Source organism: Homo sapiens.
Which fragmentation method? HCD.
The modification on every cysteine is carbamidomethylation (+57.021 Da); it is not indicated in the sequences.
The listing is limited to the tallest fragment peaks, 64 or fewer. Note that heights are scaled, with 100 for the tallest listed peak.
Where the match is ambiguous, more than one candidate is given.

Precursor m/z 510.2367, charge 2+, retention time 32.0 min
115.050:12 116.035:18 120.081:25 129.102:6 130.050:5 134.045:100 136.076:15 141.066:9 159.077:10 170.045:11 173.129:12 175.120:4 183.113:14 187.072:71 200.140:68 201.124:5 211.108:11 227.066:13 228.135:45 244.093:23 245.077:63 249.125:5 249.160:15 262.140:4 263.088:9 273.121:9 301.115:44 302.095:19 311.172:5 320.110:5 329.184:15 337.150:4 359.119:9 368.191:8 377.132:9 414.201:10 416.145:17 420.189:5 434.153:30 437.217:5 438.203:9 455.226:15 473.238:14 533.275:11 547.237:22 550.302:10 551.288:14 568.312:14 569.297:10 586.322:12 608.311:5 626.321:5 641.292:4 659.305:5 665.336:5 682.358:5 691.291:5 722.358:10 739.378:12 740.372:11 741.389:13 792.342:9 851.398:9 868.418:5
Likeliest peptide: NLTGSLGGGED - very strong
PTMs: none | Elemental formula: C40H66N12O19 | Calculated monoisotopic mass: 1018.4567 Da | Error: +2.1 ppm | Intensity explained: 74% | Protein: Complexin-3 (CPLX3, Q8WVH0) | Position in protein: 15-25 | Residues whose order the peaks leave open: N1-L2, G4-S5
Annotation: {"int(GG)": 115.050, "y(1)-H2O": 116.035, "y(1)": 134.045, "int(TG-H2O)": 141.066, "int(TG)": 159.077, "int(SL-CO)": 173.129, "int(SL-H2O)": 183.113, "int(GE)": 187.072, "a(2)": 200.140, "int(SL)": 201.124, "b(2)-NH3": 211.108, "b(2)": 228.135, "int(GGE)": 244.093, "y(2)-H2O": 245.077, "y(2)": 263.088, "int(GGGE)": 301.115, "b(3)-H2O": 311.172, "y(3)": 320.110, "b(3)": 329.184, "y(4)-H2O": 359.119, "b(4)-H2O": 368.191, "y(4)": 377.132, "y(5)-H2O": 416.145, "y(5)": 434.153, "b(5)-H2O": 455.226, "b(5)": 473.238, "y(6)": 547.237, "b(6)-H2O": 568.312, "b(6)-NH3": 569.297, "b(6)": 586.322, "b(7)-NH3": 626.321, "b(8)-H2O": 682.358, "y(8)": 691.291, "b(9)-H2O": 739.378, "y(9)": 792.342, "b(10)-H2O": 868.418}